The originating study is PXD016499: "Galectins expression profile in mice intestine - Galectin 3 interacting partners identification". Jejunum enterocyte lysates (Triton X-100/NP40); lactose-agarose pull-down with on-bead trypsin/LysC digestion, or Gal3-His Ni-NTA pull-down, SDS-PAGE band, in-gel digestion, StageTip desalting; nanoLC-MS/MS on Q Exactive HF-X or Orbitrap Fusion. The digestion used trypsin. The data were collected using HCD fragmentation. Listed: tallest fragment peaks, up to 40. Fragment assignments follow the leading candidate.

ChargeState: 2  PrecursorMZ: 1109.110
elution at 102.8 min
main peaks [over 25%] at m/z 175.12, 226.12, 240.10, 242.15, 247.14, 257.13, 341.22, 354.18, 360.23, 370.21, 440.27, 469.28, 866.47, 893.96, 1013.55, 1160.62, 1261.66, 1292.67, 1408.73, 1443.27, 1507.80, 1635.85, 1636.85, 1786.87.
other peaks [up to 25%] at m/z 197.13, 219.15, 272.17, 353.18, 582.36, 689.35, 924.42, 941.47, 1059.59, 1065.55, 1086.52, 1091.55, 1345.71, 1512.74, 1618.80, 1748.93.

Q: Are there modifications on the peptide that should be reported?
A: No, none.

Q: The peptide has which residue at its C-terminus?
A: Residue: arginine (R).

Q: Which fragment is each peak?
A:
175.12: y1 +R
272.17: y2 +P
440.27: y4 +PA
866.47: y8
1013.55: y9 +F
1160.62: y10 +F
1261.66: y11 +T
1408.73: y12 +F
1507.80: y13 +V
1635.85: y14 +Q
1748.93: y15 +L
1059.59: y18^2+ +LQQ
341.22: b3 +VLQ
469.28: b4 +Q
582.36: b5 +L
1618.80: y14-NH3
219.15: int(VF-CO)
242.15: int(LQ)
247.14: int(VF)
257.13: int(QQ)
370.21: int(LQQ)
1636.85: y14 iso1

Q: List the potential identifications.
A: VLQQLQVFTFFPESLPAPR
ID confidence: 0.99

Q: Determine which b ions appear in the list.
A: b3, b4 and b5.

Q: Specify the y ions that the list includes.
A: y1, y2, y4, y8, y9, y10, y11, y12, y13, y14, y15 and y18.

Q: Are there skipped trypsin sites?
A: None.